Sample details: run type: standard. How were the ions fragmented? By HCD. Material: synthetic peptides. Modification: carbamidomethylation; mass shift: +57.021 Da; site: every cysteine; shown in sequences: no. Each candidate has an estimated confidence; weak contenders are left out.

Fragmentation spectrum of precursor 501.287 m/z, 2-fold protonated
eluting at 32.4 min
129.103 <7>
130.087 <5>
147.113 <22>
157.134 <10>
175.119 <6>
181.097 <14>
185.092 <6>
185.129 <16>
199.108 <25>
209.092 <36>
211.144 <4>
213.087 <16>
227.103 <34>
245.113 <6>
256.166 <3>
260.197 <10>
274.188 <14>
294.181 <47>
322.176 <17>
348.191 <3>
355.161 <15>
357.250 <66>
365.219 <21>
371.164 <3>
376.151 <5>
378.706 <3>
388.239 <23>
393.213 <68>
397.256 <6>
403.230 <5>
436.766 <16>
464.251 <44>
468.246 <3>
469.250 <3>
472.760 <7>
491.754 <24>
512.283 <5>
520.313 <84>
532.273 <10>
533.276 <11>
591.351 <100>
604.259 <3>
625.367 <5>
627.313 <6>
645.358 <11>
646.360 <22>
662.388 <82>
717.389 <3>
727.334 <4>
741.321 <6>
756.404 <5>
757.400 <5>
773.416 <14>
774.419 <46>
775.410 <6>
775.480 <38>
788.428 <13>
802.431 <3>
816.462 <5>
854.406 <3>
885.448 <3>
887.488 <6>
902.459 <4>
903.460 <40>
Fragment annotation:
- 147.113: y(1) +K
- 260.197: y(2) +L
- 357.250: y(3) +P
- 520.313: y(4) +Y
- 591.351: y(5) +A
- 662.388: y(6) +A
- 388.239: y(7)²⁺ +L
- 436.766: y(8)²⁺ +P
- 227.103: b(2) +EP
- 129.103: y(1)-H2O
- 130.087: y(1)-NH3
- 645.358: y(6)-NH3
- 209.092: b(2)-H2O
- 322.176: b(3)-H2O
- 393.213: b(4)-H2O
- 464.251: b(5)-H2O
- 627.313: b(6)-H2O
- 199.108: a(2)
- 157.134: internal LA-CO
- 185.129: internal LA
- 211.144: internal PL
- 256.166: internal LAA
Assignment: EPLAAYPLK, 99%
Explained intensity: 59%
Precursor neutral mass: 1000.559 Da